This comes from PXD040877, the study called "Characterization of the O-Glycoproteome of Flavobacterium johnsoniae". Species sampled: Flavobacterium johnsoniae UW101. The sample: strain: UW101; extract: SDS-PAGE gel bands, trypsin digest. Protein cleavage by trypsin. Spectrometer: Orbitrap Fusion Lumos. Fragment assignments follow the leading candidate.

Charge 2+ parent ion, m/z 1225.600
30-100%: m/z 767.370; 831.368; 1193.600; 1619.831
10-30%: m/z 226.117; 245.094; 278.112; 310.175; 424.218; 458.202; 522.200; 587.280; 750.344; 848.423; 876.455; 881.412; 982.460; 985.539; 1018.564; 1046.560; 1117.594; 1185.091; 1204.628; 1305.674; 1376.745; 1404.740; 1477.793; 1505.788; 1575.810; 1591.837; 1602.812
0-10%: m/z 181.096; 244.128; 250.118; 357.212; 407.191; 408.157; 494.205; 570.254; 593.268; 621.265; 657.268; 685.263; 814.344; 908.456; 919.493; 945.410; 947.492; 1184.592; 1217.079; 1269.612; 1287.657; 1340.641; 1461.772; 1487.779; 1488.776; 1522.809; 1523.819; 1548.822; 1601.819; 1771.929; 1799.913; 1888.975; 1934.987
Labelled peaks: 310.175 (y2 +YK), 424.218 (y3 +N), 587.280 (y4 +Y), 831.368 (y6 +PM[Oxidation]), 945.410 (y7 +N), 908.456 (y16^2+), 244.128 (b3 +GSV), 357.212 (b4 +L), 848.423 (b8), 947.492 (b9 +V), 1046.560 (b10 +V), 1117.594 (b11 +A), 1204.628 (b12 +S), 1305.674 (b13 +T), 1404.740 (b14 +V), 1505.788 (b15 +T), 1619.831 (b16 +N), 407.191 (y3-NH3), 570.254 (y4-NH3), 767.370 (y6-CH4SO), 814.344 (y6-NH3), 881.412 (y7-CH4SO), 982.460 (y8-CH4SO), 1269.612 (y11-CH4SO), 1340.641 (y12-CH4SO), 876.455 (y16-CH4SO^2+), 226.117 (b3-H2O), 1287.657 (b13-H2O), 1487.779 (b15-H2O), 1488.776 (b15-NH3), 1601.819 (b16-H2O), 1799.913 (b18-CH4SO), 919.493 (a9), 1018.564 (a10), 1376.745 (a14), 1477.793 (a15), 1591.837 (a16), 1193.600 (precursor-CH4SO^2+), 1217.079 (precursor-NH3^2+), 245.094 (int. PM[Oxidation]), 250.118 (int. YN-CO), 278.112 (int. YN), 408.157 (int. PM[Oxidation]Y), 522.200 (int. NPM[Oxidation]Y), 685.263 (int. PM[Oxidation]YNY)
ID: GSVLYDGRVVASTVTNPM[Oxidation]YNYK, almost certain
Molecular formula: C108H168N28O35S | Calculated monoisotopic mass: 2449.1948 Da | Explained intensity: 83% | Bonds covered: 15 of 21 | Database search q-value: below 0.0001 | Species: Flavobacterium johnsoniae | Observed mass: 2449.185 Da